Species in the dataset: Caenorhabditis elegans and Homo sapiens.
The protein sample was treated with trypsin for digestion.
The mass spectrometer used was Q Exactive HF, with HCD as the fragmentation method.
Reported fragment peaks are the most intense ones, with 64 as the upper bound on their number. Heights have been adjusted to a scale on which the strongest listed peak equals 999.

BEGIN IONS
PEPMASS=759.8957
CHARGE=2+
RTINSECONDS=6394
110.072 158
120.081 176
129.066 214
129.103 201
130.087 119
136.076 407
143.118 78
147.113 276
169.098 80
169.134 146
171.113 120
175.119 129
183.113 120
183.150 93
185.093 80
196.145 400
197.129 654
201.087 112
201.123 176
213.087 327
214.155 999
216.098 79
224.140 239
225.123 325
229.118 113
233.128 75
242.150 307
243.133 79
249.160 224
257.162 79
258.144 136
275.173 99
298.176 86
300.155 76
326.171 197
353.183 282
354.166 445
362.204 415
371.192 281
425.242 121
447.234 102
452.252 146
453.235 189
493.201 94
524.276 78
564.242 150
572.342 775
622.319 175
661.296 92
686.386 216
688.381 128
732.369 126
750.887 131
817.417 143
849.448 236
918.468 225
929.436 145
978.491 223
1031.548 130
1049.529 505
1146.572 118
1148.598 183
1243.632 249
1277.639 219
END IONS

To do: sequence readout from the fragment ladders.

Precursor m/z = 759.8957, charge = 2+, neutral mass = 1517.777 Da.

y series, reading in from the C-terminus, initial value water plus a proton (19.018):
y1 147.113: +128.095 = K
y2 275.173: +128.060 = Q
y3 362.204: +87.031 = S
y5 572.342: +210.138 = a gap that may be L/I + P (this step gives no order)
y6 686.386: +114.044 = N
y7 849.448: +163.062 = Y
y8 978.491: +129.043 = E
y9 1049.529: +71.038 = A
y10 1148.598: +99.069 = V
y11 1277.639: +129.041 = E
Interval from the last y ion to the full peptide (MH+): 241.15 = a gap that may be L/I + Q (this step gives no order)

Beginning at a proton (1.007), read the b ions from the N-terminus:
b2 242.150: +241.143 = a gap that may be L/I + Q (this step gives no order)
b3 371.192: +129.042 = E

These singly charged ions give only part of the sequence: {241.143}EVAEYN{210.138}SQK.

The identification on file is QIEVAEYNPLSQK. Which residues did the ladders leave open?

QI weighs 241.143, for the gap of 241.143.
PL weighs 210.137, for the gap of 210.138.
The peptide's calculated mass is 1517.773 Da.

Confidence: almost certain, 99%
Explained peaks:
mz,ion
129.103,y(1)-H2O
130.087,y(1)-NH3
136.076,Imm-Y
143.118,int VA-CO
147.113,y(1)
171.113,int VA
183.113,int LS-H2O
201.087,int AE
201.123,int LS
214.155,a(2)
216.098,int SQ
224.140,b(2)-H2O
225.123,b(2)-NH3
229.118,int EV
242.150,b(2)
243.133,int IE
257.162,y(2)-H2O
258.144,y(2)-NH3
275.173,y(2)
298.176,int PLS
300.155,int EVA
353.183,b(3)-H2O
354.166,b(3)-NH3
362.204,y(3)
371.192,b(3)
452.252,b(4)-H2O
453.235,b(4)-NH3
524.276,b(5)-NH3
572.342,y(5)
686.386,y(6)
750.887,precursor-H2O 2+
849.448,y(7)
929.436,b(8)-H2O
978.491,y(8)
1049.529,y(9)
1148.598,y(10)
1277.639,y(11)
Likely co-fragmented peptide: LYPDLTEQISNAR (2+, m/z 760.39): y(1) 175.119, y(4) 447.234, y(7) 817.417, y(8) 918.468, y(9) 1031.548, y(10) 1146.572, y(11) 1243.632